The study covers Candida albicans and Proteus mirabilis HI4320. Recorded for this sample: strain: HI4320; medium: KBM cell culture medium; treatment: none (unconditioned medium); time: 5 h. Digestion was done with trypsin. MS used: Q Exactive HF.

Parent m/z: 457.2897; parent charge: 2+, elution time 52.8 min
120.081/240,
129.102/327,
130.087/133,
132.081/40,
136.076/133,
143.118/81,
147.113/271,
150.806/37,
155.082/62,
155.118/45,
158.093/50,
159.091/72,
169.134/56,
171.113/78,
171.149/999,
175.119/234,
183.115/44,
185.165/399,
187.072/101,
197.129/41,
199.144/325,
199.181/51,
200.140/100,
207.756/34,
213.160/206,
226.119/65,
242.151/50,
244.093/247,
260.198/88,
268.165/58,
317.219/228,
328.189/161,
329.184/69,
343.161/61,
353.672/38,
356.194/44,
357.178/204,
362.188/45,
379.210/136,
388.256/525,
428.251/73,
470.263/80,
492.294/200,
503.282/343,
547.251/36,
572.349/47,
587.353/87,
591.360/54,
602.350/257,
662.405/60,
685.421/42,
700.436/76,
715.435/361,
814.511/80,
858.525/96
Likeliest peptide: VVLVDAGLK
ID confidence: 99%
Mods: none; Precursor error: +0.5 ppm; Share of listed intensity explained: 68%; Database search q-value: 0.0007; Protein match: 30S ribosomal protein S1 (rpsA, B4ET27); Position in protein: 35-43; Taxon: Proteus mirabilis; Observed mass: 912.565 Da; Order not fixed by the main ion series: none
Peaks accounted for:
120.081/240 unknown,
129.102/327 y1-H2O,
130.087/133 y1-NH3,
132.081/40 unknown,
136.076/133 unknown,
143.118/81 int. GL-CO,
147.113/271 y1,
150.806/37 unknown,
155.082/62 unknown,
155.118/45 unknown,
158.093/50 unknown,
159.091/72 unknown,
169.134/56 unknown,
171.113/78 int. GL,
171.149/999 a2,
175.119/234 unknown,
183.115/44 unknown,
185.165/399 int. VL-CO,
187.072/101 int. DA,
197.129/41 unknown,
199.144/325 b2,
199.181/51 unknown,
200.140/100 unknown,
207.756/34 unknown,
213.160/206 int. VL,
226.119/65 unknown,
242.151/50 int. AGL,
244.093/247 int. DAG,
260.198/88 y2,
268.165/58 unknown,
317.219/228 y3,
328.189/161 int. LVD,
329.184/69 unknown,
343.161/61 int. VDAG,
353.672/38 unknown,
356.194/44 unknown,
357.178/204 int. DAGL,
362.188/45 unknown,
379.210/136 unknown,
388.256/525 y4,
428.251/73 unknown,
470.263/80 unknown,
492.294/200 unknown,
503.282/343 y5,
547.251/36 unknown,
572.349/47 unknown,
587.353/87 unknown,
591.360/54 unknown,
602.350/257 y6,
662.405/60 unknown,
685.421/42 unknown,
700.436/76 unknown,
715.435/361 y7,
814.511/80 y8,
858.525/96 unknown